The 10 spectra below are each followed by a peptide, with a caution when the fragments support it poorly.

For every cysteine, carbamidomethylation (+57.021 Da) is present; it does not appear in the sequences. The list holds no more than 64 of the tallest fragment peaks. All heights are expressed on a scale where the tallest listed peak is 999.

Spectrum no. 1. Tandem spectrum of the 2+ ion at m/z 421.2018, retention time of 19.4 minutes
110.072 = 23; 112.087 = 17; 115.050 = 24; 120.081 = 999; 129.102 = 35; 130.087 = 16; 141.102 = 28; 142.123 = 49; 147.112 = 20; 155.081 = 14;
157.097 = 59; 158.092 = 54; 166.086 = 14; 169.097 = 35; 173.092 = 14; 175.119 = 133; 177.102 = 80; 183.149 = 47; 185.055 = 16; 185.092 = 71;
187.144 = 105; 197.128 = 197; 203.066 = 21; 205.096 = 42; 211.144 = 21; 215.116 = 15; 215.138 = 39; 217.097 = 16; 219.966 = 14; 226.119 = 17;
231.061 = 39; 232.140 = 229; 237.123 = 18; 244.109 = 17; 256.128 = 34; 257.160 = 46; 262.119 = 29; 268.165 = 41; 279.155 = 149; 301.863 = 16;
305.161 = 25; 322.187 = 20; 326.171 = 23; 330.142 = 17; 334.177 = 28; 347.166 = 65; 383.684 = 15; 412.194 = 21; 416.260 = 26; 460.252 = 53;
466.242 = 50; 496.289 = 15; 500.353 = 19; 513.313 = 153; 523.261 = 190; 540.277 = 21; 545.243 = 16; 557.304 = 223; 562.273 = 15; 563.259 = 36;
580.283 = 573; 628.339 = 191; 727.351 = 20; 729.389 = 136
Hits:
* NFNSFGR, 80%
Observed mass: 840.389 Da
What each peak is: 175.119 (y_1), 232.140 (y_2), 466.242 (y_4), 580.283 (y_5), 727.351 (y_6), 262.119 (b_2), 158.092 (y_1-NH3), 215.116 (y_2-NH3), 562.273 (y_5-H2O), 563.259 (y_5-NH3), 244.109 (b_2-H2O), 412.194 (parent-H2O^2), 177.102 (internal FG-CO), 205.096 (internal FG), 112.087 (imm R-NH3), 120.081 (imm F)

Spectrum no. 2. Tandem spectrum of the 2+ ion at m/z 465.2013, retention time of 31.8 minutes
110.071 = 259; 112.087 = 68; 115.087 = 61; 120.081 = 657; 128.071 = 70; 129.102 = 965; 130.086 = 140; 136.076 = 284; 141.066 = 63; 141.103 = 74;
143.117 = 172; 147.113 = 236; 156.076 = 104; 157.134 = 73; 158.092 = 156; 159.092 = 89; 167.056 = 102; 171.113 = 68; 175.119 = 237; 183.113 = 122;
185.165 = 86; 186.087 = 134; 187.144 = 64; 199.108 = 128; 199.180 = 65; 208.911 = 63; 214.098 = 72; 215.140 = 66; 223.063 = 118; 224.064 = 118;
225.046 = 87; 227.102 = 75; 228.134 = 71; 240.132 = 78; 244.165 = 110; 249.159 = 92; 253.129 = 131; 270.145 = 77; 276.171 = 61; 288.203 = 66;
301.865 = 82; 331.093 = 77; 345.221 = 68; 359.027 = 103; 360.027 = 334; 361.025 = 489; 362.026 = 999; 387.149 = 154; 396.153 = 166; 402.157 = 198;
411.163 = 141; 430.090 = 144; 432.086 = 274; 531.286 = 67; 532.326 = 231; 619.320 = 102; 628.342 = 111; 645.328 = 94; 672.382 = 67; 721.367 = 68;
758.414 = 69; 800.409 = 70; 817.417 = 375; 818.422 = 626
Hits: unidentified
Observed mass: 928.388 Da

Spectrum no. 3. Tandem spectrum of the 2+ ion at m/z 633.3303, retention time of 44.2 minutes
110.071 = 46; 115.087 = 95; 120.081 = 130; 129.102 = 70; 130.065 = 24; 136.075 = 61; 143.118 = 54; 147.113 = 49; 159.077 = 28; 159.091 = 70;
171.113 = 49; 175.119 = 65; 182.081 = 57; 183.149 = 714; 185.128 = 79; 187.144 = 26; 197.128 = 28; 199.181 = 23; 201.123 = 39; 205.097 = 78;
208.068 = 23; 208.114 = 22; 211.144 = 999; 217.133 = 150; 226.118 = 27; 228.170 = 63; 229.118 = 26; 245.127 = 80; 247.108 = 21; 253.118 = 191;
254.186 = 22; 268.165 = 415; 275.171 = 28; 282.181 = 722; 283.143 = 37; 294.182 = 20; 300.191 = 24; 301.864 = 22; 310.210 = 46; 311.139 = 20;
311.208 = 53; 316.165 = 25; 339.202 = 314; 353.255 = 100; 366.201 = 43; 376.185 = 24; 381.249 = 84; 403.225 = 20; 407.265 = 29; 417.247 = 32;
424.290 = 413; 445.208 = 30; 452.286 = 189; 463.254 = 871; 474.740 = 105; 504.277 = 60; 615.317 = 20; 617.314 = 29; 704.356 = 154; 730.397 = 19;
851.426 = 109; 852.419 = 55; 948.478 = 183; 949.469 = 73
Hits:
* FGIPFAETQAGK, 90%
Observed mass: 1264.646 Da
What each peak is: 147.113 (y_1), 275.171 (y_3), 403.225 (y_4), 504.277 (y_5), 704.356 (y_7), 851.426 (y_8), 948.478 (y_9), 474.740 (y_9^2), 205.097 (b_2), 129.102 (y_1-H2O), 120.081 (imm F)

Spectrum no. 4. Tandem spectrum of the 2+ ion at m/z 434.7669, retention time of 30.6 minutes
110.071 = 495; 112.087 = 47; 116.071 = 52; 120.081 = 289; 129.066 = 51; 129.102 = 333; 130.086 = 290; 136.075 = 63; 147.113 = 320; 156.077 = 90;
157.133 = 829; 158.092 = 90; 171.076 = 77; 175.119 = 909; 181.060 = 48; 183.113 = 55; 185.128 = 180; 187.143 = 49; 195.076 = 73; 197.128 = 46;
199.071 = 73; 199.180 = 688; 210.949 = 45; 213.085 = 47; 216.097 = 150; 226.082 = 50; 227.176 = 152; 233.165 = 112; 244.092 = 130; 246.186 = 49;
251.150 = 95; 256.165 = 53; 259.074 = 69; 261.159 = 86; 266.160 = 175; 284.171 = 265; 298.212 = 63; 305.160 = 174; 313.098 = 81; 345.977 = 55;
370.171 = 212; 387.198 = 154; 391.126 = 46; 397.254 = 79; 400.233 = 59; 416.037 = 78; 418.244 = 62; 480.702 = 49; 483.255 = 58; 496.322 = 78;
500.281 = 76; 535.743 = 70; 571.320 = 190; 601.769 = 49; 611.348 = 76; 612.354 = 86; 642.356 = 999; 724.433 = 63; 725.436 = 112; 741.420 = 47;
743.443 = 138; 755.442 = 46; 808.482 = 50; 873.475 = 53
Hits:
* LIAALPDR, 95%
Observed mass: 867.519 Da
What each peak is: 175.119 (y_1), 387.198 (y_3), 500.281 (y_4), 571.320 (y_5), 642.356 (y_6), 755.442 (y_7), 227.176 (b_2), 298.212 (b_3), 158.092 (y_1-NH3), 370.171 (y_3-NH3), 483.255 (y_4-NH3), 199.180 (a_2), 256.165 (internal IAA), 112.087 (imm R-NH3)

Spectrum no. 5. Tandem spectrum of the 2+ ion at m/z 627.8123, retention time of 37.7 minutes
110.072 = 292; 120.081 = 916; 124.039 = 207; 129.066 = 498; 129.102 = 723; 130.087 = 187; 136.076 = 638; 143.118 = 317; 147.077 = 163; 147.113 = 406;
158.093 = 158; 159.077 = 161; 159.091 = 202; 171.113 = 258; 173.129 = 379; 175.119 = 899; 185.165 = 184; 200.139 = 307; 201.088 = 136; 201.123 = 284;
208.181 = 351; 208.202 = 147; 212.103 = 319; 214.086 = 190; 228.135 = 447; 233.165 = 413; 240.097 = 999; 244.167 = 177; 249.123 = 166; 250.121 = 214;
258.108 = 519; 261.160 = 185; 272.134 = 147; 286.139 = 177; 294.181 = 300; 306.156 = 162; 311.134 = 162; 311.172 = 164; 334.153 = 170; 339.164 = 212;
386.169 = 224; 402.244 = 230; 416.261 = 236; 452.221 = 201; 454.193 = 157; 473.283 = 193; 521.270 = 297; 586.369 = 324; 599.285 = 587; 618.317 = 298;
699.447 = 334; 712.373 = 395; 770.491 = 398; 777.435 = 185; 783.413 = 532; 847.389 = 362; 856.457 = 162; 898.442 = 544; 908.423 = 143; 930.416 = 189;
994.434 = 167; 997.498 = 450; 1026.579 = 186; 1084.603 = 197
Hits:
* EQVDALFYNR, 99%
Observed mass: 1253.610 Da
What each peak is: 175.119 (y_1), 452.221 (y_3), 599.285 (y_4), 712.373 (y_5), 783.413 (y_6), 898.442 (y_7), 997.498 (y_8), 258.108 (b_2), 158.093 (y_1-NH3), 272.134 (y_2-NH3), 240.097 (b_2-H2O), 339.164 (b_3-H2O), 454.193 (b_4-H2O), 286.139 (internal VDA), 120.081 (imm F), 136.076 (imm Y)

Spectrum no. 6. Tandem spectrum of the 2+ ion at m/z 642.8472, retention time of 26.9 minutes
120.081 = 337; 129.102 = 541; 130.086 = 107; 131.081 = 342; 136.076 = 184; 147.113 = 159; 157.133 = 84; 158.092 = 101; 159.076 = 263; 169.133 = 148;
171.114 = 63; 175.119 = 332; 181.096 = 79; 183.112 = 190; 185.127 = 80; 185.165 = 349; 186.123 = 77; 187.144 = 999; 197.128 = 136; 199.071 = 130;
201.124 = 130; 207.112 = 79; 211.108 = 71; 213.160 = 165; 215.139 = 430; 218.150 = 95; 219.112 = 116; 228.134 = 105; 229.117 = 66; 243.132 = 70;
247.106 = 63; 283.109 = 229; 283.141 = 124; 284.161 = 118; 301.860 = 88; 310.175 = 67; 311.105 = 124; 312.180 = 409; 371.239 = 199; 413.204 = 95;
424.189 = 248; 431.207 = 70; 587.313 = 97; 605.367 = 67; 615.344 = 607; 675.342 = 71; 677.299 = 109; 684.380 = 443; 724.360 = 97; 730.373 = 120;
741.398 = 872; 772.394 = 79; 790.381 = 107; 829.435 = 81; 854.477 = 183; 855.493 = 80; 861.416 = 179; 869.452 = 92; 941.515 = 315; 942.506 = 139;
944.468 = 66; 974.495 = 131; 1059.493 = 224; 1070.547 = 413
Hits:
* TIESLGPVQNAR, 95%
Observed mass: 1283.680 Da
What each peak is: 175.119 (y_1), 684.380 (y_6), 741.398 (y_7), 854.477 (y_8), 941.515 (y_9), 1070.547 (y_10), 215.139 (b_2), 431.207 (b_4), 158.092 (y_1-NH3), 724.360 (y_7-NH3), 197.128 (b_2-H2O), 413.204 (b_4-H2O), 187.144 (a_2)

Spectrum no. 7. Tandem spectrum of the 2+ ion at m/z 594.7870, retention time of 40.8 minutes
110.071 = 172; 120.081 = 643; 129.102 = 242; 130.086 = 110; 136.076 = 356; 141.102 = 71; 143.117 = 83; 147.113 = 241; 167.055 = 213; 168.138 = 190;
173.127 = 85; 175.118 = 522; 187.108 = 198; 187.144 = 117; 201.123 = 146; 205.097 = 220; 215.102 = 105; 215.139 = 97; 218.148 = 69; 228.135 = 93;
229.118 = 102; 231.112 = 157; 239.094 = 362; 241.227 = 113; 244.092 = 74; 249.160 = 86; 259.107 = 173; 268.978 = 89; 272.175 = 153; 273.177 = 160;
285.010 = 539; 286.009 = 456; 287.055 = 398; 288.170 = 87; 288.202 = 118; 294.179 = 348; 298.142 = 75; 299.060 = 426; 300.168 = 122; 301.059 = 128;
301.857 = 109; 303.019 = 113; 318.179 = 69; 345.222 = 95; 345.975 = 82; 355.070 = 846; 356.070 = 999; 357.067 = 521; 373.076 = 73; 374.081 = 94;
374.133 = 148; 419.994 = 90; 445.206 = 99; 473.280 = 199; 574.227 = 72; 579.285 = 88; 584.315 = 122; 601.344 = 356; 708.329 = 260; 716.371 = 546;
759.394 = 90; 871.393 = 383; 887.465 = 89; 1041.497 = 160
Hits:
* (-17.03)-QFDVDQGQIR, 95%
Observed mass: 1187.559 Da
What each peak is: 175.118 (y_1), 288.202 (y_2), 473.280 (y_4), 601.344 (y_5), 716.371 (y_6), 259.107 (b_2), 374.133 (b_3), 584.315 (y_5-NH3), 231.112 (a_2), 120.081 (imm F)

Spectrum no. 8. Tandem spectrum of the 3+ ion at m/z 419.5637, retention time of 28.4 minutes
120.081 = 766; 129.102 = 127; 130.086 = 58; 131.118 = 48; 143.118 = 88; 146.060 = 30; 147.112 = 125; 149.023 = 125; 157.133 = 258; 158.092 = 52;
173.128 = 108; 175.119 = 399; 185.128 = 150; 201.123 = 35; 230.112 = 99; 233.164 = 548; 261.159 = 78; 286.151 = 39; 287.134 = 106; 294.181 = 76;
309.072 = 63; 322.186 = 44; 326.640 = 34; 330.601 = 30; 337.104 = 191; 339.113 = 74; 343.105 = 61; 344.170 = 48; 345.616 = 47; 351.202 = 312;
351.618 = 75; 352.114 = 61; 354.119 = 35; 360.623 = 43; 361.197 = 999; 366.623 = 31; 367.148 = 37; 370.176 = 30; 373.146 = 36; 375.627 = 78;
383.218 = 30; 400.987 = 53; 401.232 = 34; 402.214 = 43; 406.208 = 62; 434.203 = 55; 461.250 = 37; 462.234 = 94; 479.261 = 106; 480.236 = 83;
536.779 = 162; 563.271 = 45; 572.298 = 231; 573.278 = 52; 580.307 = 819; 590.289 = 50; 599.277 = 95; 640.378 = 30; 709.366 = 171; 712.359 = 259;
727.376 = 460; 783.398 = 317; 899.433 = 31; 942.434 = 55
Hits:
* IAITERPDWR, 95%
Observed mass: 1255.669 Da
What each peak is: 175.119 (y_1), 361.197 (y_2), 573.278 (y_4), 480.236 (y_7^2), 536.779 (y_8^2), 572.298 (y_9^2), 185.128 (b_2), 158.092 (y_1-NH3), 344.170 (y_2-NH3), 942.434 (y_7-NH3), 157.133 (a_2)

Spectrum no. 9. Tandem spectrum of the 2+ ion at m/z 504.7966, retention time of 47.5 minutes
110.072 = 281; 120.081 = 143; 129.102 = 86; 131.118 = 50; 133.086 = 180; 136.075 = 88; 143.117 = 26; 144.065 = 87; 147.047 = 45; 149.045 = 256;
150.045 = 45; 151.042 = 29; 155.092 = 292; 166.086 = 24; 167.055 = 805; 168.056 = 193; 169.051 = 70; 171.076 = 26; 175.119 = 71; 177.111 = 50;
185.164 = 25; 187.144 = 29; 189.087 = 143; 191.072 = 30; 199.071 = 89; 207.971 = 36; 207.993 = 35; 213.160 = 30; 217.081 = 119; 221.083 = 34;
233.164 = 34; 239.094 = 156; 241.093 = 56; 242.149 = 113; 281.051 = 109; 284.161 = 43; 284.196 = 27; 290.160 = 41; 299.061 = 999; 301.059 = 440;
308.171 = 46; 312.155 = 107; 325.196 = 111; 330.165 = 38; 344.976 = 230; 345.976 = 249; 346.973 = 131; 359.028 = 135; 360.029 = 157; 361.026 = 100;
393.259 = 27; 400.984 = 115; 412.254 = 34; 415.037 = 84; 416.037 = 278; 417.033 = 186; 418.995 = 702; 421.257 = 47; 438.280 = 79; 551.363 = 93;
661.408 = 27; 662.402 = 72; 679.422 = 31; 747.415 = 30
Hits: not identified
Observed mass: 1007.579 Da

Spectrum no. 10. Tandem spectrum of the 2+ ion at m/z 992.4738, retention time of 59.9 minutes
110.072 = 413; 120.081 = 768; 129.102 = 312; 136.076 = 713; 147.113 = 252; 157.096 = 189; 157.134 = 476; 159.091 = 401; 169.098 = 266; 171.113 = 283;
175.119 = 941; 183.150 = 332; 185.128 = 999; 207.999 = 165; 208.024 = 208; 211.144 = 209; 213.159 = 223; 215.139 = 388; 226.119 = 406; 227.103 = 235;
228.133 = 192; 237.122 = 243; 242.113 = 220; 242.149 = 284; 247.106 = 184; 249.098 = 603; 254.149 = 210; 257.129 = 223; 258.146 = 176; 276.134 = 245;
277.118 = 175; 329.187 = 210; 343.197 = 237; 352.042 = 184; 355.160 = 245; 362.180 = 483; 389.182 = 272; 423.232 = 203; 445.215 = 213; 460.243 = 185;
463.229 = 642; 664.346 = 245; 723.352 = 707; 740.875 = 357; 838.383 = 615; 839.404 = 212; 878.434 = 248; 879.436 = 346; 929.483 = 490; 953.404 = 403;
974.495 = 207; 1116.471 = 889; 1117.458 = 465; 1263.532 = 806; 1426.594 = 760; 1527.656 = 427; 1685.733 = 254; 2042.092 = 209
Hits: unassigned
Observed mass: 1982.933 Da

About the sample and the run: Proteins were digested with trypsin. Run on Q Exactive, fragmented with HCD.